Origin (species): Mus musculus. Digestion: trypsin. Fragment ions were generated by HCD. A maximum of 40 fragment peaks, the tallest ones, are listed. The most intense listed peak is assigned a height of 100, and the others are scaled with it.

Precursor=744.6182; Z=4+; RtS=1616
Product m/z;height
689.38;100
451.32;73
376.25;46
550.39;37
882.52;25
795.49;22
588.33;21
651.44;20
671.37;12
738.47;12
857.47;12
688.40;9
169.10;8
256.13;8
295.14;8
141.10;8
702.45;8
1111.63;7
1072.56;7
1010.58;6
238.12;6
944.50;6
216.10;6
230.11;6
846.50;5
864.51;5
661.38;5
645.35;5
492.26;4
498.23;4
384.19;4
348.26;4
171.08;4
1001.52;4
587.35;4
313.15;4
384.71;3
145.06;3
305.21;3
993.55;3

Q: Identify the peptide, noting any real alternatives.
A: [TMTpro]-APN[Deamidated]TPASGANGDGSM[Oxidation]SQTQSGSTVK[TMTpro]
Certainty: probable, 95%

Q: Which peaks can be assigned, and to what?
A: 689.38 [b(4)], 451.32 [y(1)], 376.25 [b(1)], 550.39 [y(2)], 882.52 [y(6)], 795.49 [y(5)], 588.33 [b(3)], 651.44 [y(3)], 671.37 [b(4)-H2O], 738.47 [y(4)], 857.47 [b(6)], 169.10 [internal PA], 256.13 [internal PAS], 141.10 [internal PA-CO], 1111.63 [y(8)], 1072.56 [b(9)], 1010.58 [y(7)], 238.12 [internal PAS-H2O], 944.50 [b(7)], 216.10 [internal SQ], 230.11 [internal QT], 864.51 [y(6)-H2O], 661.38 [a(4)], 498.23 [internal PASGAN], 384.19 [internal PASGA], 348.26 [a(1)], 1001.52 [b(8)], 313.15 [internal PASG], 145.06 [internal SG], 305.21 [cleaved tag], 993.55 [y(7)-NH3]